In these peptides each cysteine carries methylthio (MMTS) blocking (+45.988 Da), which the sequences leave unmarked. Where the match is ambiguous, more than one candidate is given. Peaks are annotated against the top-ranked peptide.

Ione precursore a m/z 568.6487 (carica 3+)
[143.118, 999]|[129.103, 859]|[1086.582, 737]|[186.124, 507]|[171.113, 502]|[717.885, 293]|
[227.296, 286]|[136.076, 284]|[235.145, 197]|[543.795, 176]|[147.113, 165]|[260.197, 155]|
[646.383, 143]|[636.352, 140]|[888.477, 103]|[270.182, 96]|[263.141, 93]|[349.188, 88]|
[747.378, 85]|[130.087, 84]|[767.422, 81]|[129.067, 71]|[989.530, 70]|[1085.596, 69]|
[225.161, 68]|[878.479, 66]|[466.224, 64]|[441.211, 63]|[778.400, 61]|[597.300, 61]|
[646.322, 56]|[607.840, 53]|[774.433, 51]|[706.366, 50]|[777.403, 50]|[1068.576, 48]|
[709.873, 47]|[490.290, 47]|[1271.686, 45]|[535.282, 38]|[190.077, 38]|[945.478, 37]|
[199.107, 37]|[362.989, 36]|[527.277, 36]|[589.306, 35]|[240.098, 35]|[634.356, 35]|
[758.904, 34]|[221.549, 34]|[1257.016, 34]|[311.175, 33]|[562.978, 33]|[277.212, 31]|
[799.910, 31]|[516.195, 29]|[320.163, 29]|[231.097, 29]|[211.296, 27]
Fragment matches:
y(1)-H2O	129.103
y(1)-NH3	130.087
immonium Y	136.076
a(2)	143.118
y(1)	147.113
b(2)	171.113
internal-GK	186.124
internal-PT	199.107
internal-TQ(+0.98)	231.097
internal-VY-CO	235.145
y(2)	260.197
internal-VY	263.141
b(3)	270.182
internal-VYG	320.163
internal-YGK	349.188
internal-PTNQ	441.211
y(4)	490.290
y(10)-NH3²⁺	535.282
y(10)²⁺	543.795
p-NH3³⁺	562.978
internal-PTNQGV	597.300
b(12)²⁺	607.840
y(12)²⁺	636.352
y(6)	646.383
y(13)²⁺	717.885
y(14)-NH3²⁺	758.904
y(14)²⁺	767.422
y(7)	774.433
y(8)	888.477
y(9)	989.530
y(10)-H2O	1068.576
y(10)	1086.582
y(12)	1271.686
Peptide: GIVYGKPTNQGVTQ(+0.98)LK - almost certain, 98%
Molecular formula: C76H126N20O24; Monoisotopic mass: 1702.9254 Da; Precursor mass error: -0.7 ppm; Share of listed intensity explained: 81%; Bond coverage: 11 of 15; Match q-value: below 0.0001; Neutral mass: 1702.924 Da

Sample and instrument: organism=Arabidopsis thaliana. The study tests whether the nine ATG8 isoforms of Arabidopsis thaliana have specialised functions, using a nonuple atg8 mutant complemented with single isoforms. Proximity labelling proteomics (TurboID fused to ATG8A or ATG8H, with TurboID alone as control) in seedlings under nitrogen starvation or control medium identifies isoform-specific interactors. For digestion, trypsin was used. How were the spectra acquired? On Orbitrap Exploris 480, using HCD.